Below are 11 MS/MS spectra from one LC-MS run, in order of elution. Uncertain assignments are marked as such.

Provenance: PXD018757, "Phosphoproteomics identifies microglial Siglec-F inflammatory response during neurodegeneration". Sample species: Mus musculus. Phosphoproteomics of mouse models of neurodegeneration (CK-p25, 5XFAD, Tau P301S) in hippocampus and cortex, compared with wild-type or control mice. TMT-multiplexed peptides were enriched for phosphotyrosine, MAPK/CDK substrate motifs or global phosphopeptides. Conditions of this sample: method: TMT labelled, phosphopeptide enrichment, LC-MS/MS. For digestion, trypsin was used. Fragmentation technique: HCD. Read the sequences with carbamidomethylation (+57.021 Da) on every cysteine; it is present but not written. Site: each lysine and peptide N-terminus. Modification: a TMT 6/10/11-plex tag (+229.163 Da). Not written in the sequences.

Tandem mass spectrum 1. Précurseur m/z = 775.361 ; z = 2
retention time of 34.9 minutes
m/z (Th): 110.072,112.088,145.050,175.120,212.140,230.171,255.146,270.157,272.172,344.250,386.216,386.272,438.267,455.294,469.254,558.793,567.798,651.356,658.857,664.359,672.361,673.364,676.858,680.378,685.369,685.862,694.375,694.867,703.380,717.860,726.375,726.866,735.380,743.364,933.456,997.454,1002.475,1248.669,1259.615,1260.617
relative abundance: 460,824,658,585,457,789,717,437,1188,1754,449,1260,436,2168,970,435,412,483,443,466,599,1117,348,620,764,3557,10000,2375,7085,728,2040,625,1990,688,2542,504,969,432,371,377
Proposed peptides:
1. RS[Phospho]PTHEM[Oxidation]NPR	very high
Chemical formula: C57[13C]4H102N20[15N]O22PS
Intensity explained: 29%
Species: Mus musculus
Residues the ladder does not order: P3-M7
Identified fragments: H immonium at 110.072, R-NH3 immonium at 112.088, y1+ at 175.120, whole tag at 230.171, y2-NH3+ at 255.146, y2+ at 272.172, y3+ at 386.216, b1+ at 386.272, b2-H3PO4+ at 455.294, y4-CH4SO+ at 469.254, p-H3PO4++ at 726.375, p-CH4SO++ at 743.364, y8-CH4SO+ at 933.456, y8+ at 997.454

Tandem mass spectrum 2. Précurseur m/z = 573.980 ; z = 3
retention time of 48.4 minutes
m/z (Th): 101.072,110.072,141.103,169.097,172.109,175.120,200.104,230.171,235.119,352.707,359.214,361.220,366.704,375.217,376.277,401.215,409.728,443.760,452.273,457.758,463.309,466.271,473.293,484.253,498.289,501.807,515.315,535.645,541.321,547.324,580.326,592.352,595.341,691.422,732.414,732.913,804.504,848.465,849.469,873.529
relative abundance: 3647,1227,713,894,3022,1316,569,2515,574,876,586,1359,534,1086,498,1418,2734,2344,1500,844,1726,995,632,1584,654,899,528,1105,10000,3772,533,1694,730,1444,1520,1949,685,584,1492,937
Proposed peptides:
1. ERPHS[Phospho]LVESK	very high
Chemical formula: C66[13C]8H125N18[15N]2O24P
Intensity explained: 48%
Species: Mus musculus
Residues the ladder does not order: P3-H4
Identified fragments: H immonium at 110.072, whole tag at 230.171, int. PH at 235.119, b1+ at 359.214, b4-NH3++ at 366.704, b4++ at 375.217, y1+ at 376.277, b5-H3PO4++ at 409.728, y2+ at 463.309, b6-H3PO4++ at 466.271, b2-NH3+ at 498.289, b2+ at 515.315, p-H3PO4+++ at 541.321, b8-H3PO4++ at 580.326, y3+ at 592.352, b3-NH3+ at 595.341, y4+ at 691.422, y5+ at 804.504, y6-H3PO4+ at 873.529

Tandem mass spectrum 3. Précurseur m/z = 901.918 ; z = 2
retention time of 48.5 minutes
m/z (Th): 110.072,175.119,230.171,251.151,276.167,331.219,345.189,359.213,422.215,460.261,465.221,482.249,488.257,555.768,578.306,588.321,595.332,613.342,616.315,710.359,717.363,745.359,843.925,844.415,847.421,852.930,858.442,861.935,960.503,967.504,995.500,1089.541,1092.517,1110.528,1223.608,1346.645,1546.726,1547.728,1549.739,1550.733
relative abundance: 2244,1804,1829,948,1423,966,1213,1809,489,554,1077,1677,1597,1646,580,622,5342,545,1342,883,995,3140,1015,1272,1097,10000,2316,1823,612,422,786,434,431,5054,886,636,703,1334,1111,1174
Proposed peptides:
1. EEQELHDIHS[Phospho]TR	high
Chemical formula: C69[13C]4H117N21[15N]O29P
Intensity explained: 83%
Species: Mus musculus
Residues the ladder does not order: H9-S10
Identified fragments: H immonium at 110.072, y1+ at 175.119, whole tag at 230.171, int. LH at 251.151, y2+ at 276.167, a1+ at 331.219, y3-H3PO4+ at 345.189, b1+ at 359.213, a2+ at 460.261, y4-H3PO4+ at 482.249, b2+ at 488.257, b7++ at 555.768, a3+ at 588.321, y5-H3PO4+ at 595.332, b3+ at 616.315, y6-H3PO4+ at 710.359, a4+ at 717.363, b4+ at 745.359, y7-H3PO4+ at 847.421, p-H3PO4++ at 852.930, b5+ at 858.442, y8-H3PO4+ at 960.503, a6+ at 967.504, b6+ at 995.500, y9-H3PO4+ at 1089.541, b7-H2O+ at 1092.517, b7+ at 1110.528, b8+ at 1223.608, y11-H3PO4+ at 1346.645

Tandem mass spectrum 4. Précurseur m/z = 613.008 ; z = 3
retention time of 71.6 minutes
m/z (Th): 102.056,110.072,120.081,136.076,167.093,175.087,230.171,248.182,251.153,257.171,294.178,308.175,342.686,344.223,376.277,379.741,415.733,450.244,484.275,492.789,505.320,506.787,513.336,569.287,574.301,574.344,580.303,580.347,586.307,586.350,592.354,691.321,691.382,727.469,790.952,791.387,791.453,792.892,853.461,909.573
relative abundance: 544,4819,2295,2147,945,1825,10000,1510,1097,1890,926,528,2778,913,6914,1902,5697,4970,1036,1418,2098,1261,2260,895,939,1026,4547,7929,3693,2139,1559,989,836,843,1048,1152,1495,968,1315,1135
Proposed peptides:
1. VTREDS[Phospho]LLTHK	very high
Chemical formula: C71[13C]8H136N19[15N]2O26P
Intensity explained: 52%
Species: Mus musculus
Residues the ladder does not order: V1-D5, S6-L7, L8-T9
Identified fragments: E immonium at 102.056, H immonium at 110.072, whole tag at 230.171, y2++ at 257.171, y1+ at 376.277, b5++ at 415.733, b6-H3PO4++ at 450.244, b7-H3PO4++ at 506.787, y2+ at 513.336, p-H3PO4+++ at 580.347, y4+ at 727.469, y6-H3PO4+ at 909.573

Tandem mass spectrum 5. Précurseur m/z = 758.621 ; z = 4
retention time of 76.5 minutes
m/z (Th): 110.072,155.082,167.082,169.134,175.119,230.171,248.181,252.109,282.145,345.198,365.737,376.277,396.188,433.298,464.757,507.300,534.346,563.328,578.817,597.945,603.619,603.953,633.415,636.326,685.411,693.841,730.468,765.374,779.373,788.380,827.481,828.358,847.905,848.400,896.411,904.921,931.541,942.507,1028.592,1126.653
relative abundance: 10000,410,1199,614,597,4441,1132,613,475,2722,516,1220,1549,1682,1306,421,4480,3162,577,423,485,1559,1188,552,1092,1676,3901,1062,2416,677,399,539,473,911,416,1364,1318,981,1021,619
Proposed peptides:
1. DGSTRLS[Phospho]LDDDGNHNPPSNPVTGK	low
2. DGS[Phospho]TRLSLDDDGNHNPPSNPVTGK	very low
3. DGST[Phospho]RLSLDDDGNHNPPSNPVTGK	very low
Same sequence; the site is what is uncertain.
Species: Mus musculus
Identified fragments for the leading candidate: H immonium at 110.072, whole tag at 230.171, int. NH at 252.109, int. PPS at 282.145, b1+ at 345.198, y5++ at 365.737, y1+ at 376.277, int. NPPS at 396.188, y2+ at 433.298, b7-H3PO4++ at 464.757, y3+ at 534.346, y9++ at 563.328, b9-H3PO4++ at 578.817, y4+ at 633.415, b10-H3PO4++ at 636.326, b11-H3PO4++ at 693.841, y5+ at 730.468, b13-H3PO4++ at 779.373, y6-NH3+ at 827.481, b13++ at 828.358, b14-H3PO4++ at 847.905, b14-H3PO4++ iso1 at 848.400, b15-H3PO4++ at 904.921, y7+ at 931.541, y8+ at 1028.592

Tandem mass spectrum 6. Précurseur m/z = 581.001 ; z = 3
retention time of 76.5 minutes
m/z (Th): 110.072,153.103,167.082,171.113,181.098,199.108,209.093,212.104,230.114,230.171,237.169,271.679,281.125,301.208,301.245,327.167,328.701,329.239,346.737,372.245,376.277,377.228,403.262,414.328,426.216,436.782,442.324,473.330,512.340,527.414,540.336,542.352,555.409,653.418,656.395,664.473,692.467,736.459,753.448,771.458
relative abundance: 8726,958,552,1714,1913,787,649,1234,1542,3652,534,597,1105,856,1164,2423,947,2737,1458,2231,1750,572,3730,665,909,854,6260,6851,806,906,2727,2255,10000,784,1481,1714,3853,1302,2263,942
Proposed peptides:
1. VILHPTPNS[Phospho]PK	very high
Chemical formula: C71[13C]8H132N17[15N]2O22P
Intensity explained: 76%
Species: Mus musculus
Residues the ladder does not order: P5-T6, P7-S9
Identified fragments: H immonium at 110.072, int. PT-CO at 171.113, int. PT-H2O at 181.098, int. PT at 199.108, int. PN at 212.104, whole tag at 230.171, y2++ at 237.169, y3-H3PO4++ at 271.679, a1+ at 301.245, y4-H3PO4++ at 328.701, b1+ at 329.239, b4++ at 346.737, y1+ at 376.277, y5-H3PO4++ at 377.228, a2+ at 414.328, y5++ at 426.216, b6-H2O++ at 436.782, b2+ at 442.324, y2+ at 473.330, a3+ at 527.414, y3-H3PO4+ at 542.352, b3+ at 555.409, y4-H3PO4+ at 656.395, a4+ at 664.473, b4+ at 692.467, y5-H3PO4+ at 753.448

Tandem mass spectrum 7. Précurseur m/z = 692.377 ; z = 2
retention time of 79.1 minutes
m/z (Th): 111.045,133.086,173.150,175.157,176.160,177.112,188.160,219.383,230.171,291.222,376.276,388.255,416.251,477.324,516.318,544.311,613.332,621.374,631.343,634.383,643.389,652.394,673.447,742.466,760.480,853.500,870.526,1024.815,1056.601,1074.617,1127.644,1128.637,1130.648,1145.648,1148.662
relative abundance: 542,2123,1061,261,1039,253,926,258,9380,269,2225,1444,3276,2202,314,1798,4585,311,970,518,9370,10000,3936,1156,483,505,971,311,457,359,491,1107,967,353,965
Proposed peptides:
1. WQS[Phospho]PVTK	very high
Chemical formula: C55[13C]8H101N12[15N]2O18P
Intensity explained: 62%
Species: Mus musculus
Residues the ladder does not order: P4-V5
Identified fragments: whole tag at 230.171, y1+ at 376.276, a1+ at 388.255, b1+ at 416.251, y2+ at 477.324, a2+ at 516.318, b2+ at 544.311, b3-H3PO4+ at 613.332, p-H3PO4++ at 643.389, y4+ at 673.447, y5-H3PO4+ at 742.466, y6-H3PO4+ at 870.526

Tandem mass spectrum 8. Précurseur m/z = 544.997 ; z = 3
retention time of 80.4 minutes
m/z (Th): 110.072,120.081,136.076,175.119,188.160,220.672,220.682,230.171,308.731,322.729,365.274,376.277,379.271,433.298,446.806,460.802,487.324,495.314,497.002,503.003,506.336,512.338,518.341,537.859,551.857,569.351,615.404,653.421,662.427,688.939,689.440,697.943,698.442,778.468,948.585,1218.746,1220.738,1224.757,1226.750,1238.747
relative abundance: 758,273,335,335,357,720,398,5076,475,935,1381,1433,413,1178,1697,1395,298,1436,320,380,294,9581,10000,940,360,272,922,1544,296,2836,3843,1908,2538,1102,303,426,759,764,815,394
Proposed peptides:
1. GKLYS[Phospho]LGK	very high
Chemical formula: C64[13C]12H129N13[15N]3O20P
Intensity explained: 41%
Species: Mus musculus
Residues the ladder does not order: G1-K2, S5-L6
Identified fragments: Y immonium at 136.076, whole tag at 230.171, b2++ at 322.729, y1+ at 376.277, b3++ at 379.271, y2+ at 433.298, b4++ at 460.802, b5-H3PO4++ at 495.314, p-H3PO4+++ at 512.338, b6-H3PO4++ at 551.857, y4-H3PO4+ at 615.404, y5-H3PO4+ at 778.468

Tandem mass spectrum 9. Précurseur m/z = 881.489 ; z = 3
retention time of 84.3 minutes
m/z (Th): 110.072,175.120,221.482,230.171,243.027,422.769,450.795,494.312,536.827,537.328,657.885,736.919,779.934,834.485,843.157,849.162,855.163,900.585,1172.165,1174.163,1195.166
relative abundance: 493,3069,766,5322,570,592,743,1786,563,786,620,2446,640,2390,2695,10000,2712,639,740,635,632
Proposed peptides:
1. KSTS[Phospho]IDTGPTESPASLKR	very low
2. KS[Phospho]TSIDTGPTESPASLKR	very low
3. KST[Phospho]SIDTGPTESPASLKR	very low
Same sequence; the site is what is uncertain.
Species: Mus musculus
Identified fragments for the leading candidate: y1+ at 175.120, whole tag at 230.171, b4-H3PO4++ at 422.769, y6++ at 450.795, y7++ at 494.312, b6-H3PO4++ at 536.827, y10++ at 657.885, y12++ at 736.919, y6+ at 900.585

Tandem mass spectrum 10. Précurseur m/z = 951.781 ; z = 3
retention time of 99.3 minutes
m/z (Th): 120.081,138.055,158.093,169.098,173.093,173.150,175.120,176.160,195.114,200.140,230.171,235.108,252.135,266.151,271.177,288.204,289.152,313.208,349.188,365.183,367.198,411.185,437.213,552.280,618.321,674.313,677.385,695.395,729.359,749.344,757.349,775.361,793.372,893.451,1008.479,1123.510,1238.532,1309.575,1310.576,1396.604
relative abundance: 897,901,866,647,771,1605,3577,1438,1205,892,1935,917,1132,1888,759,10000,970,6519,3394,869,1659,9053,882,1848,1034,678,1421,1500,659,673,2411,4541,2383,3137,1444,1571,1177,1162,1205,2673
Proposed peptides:
1. T[Phospho]PPSTPPATANLSADDDFQNTDLR	high
Chemical formula: C115[13C]4H187N31[15N]O47P
Intensity explained: 72%
Species: Mus musculus
Residues the ladder does not order: P2-T5, P6-L12, F18-Q19, N20-D22
Identified fragments: F immonium at 120.081, y1-NH3+ at 158.093, int. PA at 169.098, int. AT at 173.093, y1+ at 175.120, int. PP at 195.114, whole tag at 230.171, int. PPA at 266.151, y2-NH3+ at 271.177, y2+ at 288.204, y6-NH3++ at 365.183, int. TPPA at 367.198, b1+ at 411.185, int. PPATAN at 552.280, y5+ at 618.321, b4-H2O+ at 674.313, b5-H3PO4+ at 695.395, y6-NH3+ at 729.359, b5-H2O+ at 775.361, b5+ at 793.372, y7+ at 893.451, y8+ at 1008.479, y9+ at 1123.510, y10+ at 1238.532, y11+ at 1309.575, y11+ iso1 at 1310.576, y12+ at 1396.604

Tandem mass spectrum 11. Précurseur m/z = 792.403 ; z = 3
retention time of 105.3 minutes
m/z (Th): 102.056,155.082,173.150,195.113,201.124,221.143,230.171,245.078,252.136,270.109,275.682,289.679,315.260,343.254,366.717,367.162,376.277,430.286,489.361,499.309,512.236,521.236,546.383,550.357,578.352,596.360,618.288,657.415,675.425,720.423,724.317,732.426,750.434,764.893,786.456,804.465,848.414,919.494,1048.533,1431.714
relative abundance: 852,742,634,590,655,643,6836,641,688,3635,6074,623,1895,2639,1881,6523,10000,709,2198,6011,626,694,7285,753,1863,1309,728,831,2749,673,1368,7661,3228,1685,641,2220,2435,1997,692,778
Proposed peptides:
1. ISS[Phospho]PPGPPGDLEDEEGLK	very high
Chemical formula: C95[13C]8H166N21[15N]2O38P
Intensity explained: 73%
Species: Mus musculus
Residues the ladder does not order: S3-G6, P7-L11
Identified fragments: E immonium at 102.056, int. PG at 155.082, int. PP at 195.113, whole tag at 230.171, int. ED at 245.078, int. PPG at 252.136, int. PGD at 270.109, a1+ at 315.260, b1+ at 343.254, int. PPGD at 367.162, y1+ at 376.277, b2+ at 430.286, y2+ at 489.361, b3-H3PO4+ at 499.309, int. PGDLE at 512.236, int. PGPPGD at 521.236, y3+ at 546.383, b4-H3PO4+ at 596.360, y4-H2O+ at 657.415, y4+ at 675.425, b6-H3PO4+ at 750.434, y5-H2O+ at 786.456, y5+ at 804.465, b6+ at 848.414, y6+ at 919.494, y7+ at 1048.533